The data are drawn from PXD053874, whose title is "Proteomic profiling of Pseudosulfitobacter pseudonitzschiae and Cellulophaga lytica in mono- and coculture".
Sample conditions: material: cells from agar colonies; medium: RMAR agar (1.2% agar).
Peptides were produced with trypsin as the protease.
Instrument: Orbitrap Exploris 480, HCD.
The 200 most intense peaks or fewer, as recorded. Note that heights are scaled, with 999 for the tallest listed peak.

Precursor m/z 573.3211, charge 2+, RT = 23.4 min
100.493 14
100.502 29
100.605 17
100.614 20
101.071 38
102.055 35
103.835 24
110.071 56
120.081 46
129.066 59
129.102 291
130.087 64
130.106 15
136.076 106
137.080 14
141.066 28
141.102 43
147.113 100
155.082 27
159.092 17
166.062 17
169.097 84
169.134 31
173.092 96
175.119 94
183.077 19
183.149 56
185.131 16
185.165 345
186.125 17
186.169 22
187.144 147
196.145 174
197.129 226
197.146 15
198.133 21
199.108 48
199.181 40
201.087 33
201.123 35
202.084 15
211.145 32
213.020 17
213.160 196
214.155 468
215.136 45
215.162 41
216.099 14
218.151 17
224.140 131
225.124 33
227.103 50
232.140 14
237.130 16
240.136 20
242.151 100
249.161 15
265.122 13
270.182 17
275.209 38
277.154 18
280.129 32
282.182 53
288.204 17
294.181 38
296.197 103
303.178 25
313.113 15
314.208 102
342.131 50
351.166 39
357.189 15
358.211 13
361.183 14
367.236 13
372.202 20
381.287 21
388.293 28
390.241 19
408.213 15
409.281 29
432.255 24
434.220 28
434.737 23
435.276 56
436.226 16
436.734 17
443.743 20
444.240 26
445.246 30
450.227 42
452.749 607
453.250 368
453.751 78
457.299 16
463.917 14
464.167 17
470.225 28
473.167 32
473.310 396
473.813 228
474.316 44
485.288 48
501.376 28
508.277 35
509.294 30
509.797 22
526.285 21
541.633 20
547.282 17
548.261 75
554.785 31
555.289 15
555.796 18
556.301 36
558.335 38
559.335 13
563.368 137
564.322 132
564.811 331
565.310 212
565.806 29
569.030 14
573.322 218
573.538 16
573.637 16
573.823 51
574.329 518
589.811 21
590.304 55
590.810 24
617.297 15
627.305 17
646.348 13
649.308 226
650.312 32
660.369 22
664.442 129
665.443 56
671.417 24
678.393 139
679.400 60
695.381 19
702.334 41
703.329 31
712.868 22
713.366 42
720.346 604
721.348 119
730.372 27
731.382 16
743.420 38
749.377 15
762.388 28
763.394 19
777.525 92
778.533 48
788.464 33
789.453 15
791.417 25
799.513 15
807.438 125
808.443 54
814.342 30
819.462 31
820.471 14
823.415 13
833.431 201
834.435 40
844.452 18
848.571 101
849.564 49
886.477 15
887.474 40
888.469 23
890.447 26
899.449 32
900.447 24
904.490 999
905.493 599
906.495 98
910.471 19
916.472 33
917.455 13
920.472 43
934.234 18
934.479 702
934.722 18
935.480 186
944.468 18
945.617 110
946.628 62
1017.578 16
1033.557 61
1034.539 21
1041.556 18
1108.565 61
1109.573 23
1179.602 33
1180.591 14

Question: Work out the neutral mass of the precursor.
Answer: Applying (m/z − 1.00728) × 2 yields 1144.628 Da.

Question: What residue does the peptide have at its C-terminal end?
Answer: Arginine (R).

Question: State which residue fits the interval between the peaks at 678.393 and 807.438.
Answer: Here the gap is 129.045, a match for glutamate (E) with its residue mass of 129.043.

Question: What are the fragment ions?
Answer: 175.12 y1, 288.20 y2, 435.28 y3, 563.37 y4, 678.39 y5, 807.44 y6, 904.49 y7, 452.75 y7++, 1017.58 y8, 509.29 y8++, 242.15 b2, 886.48 y7-H2O, 887.47 y7-NH3, 443.74 y7-H2O++, 444.24 y7-NH3++, 224.14 b2-H2O, 225.12 b2-NH3, 101.07 a1, 214.16 a2, 564.32 p-H2O++, 564.81 p-NH3++, 573.32 p++, 342.13 internal PED, 470.23 internal PEDK, 617.30 internal PEDKF, 102.06 imm. E, 120.08 imm. F, 453.25 y7++ isotope, 453.75 y7++ 2nd isotope, 509.80 y8++ isotope, 565.31 p-NH3++ isotope, 565.81 p-NH3++ 2nd isotope, 573.82 p++ isotope, 679.40 y5 isotope, 808.44 y6 isotope, 905.49 y7 isotope, 906.50 y7 2nd isotope

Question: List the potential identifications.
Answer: QLPEDKFLR 0.99
Looks chimeric with: EAPAIYIIKK, 2+, precursor 573.35. Ions: 147.11 y1, 201.09 b2, 275.21 y2, 388.29 y3, 501.38 y4, 664.44 y5, 777.53 y6, 945.62 y8